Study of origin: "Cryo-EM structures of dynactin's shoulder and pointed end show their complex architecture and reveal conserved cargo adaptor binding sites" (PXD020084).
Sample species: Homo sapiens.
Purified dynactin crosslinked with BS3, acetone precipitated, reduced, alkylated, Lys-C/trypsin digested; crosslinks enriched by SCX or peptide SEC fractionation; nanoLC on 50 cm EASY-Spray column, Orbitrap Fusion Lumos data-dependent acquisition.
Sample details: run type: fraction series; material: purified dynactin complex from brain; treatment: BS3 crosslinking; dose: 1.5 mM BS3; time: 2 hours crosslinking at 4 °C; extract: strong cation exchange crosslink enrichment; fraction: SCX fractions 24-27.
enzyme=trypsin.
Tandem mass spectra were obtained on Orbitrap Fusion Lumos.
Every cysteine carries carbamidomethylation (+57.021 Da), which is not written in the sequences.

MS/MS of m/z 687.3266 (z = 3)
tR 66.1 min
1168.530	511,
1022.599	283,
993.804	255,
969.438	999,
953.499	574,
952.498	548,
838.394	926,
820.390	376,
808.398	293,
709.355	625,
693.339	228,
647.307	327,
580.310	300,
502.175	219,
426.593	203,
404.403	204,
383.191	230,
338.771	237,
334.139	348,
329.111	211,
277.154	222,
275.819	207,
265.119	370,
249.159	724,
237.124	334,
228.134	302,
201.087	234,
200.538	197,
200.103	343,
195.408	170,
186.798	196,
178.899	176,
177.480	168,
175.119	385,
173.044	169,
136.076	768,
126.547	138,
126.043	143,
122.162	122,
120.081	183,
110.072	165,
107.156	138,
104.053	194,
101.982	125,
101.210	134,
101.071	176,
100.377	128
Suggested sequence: YTSIAEVQAQMEEEYLR
Chance of being right: 90%
Elemental formula: C89H138N22O32S | Precursor error: +0.6 ppm | Explained intensity: 58% | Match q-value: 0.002 | Protein's organism: Homo sapiens | Neutral mass: 2058.958 Da
Ion assignments:
969.438	y7
838.394	y6
136.076	imm(Y)
249.159	internal-YL-28
709.355	y5
1168.530	y9
175.119	y1
820.390	y6-18
265.119	b2
334.139	b3-18
200.103	internal-QA
237.124	a2
647.307	b6-18
228.134	internal-VQ
580.310	y4
201.087	internal-AE
277.154	internal-YL
104.053	imm(M)
101.071	imm(Q)